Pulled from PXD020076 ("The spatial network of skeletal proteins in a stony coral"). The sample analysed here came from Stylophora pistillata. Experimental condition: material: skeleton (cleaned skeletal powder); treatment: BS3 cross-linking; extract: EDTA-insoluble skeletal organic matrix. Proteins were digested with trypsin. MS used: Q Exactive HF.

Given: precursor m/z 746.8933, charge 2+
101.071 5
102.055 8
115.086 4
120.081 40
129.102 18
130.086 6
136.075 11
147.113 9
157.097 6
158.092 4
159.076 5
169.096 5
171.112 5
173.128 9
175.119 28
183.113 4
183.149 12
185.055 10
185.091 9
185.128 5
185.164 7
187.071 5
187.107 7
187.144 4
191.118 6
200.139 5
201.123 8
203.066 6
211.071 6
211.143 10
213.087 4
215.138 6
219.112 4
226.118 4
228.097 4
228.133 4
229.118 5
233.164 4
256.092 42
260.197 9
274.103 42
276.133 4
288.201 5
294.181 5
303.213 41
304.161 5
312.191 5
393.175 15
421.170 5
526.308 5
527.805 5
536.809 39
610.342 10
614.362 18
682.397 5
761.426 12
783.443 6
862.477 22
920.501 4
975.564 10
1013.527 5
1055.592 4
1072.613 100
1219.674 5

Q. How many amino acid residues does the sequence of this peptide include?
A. A total of 13 residues.

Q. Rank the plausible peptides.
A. N(deam)SAFPLTFPVDKR, high, 98%

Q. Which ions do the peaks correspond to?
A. 1072.613: y9, 274.103: b3, 256.092: b3-H2O, 303.213: y2, 120.081: Imm-F, 536.809: y9++, 175.119: y1, 862.477: y7, 614.362: y5, 393.175: a4, 761.426: y6, 183.149: internal PL-CO, 975.564: y8, 610.342: y10++, 211.143: internal PL, 185.055: b2-H2O, 203.066: b2, 215.138: internal LT, 191.118: internal AF-CO, 294.181: internal PLT-H2O, 312.191: internal PLT, 527.805: y9-H2O++, 421.170: b4, 1219.674: y10, 159.076: internal SA, 219.112: internal AF, 187.144: internal LT-CO, 158.092: y1-NH3, 1055.592: y9-NH3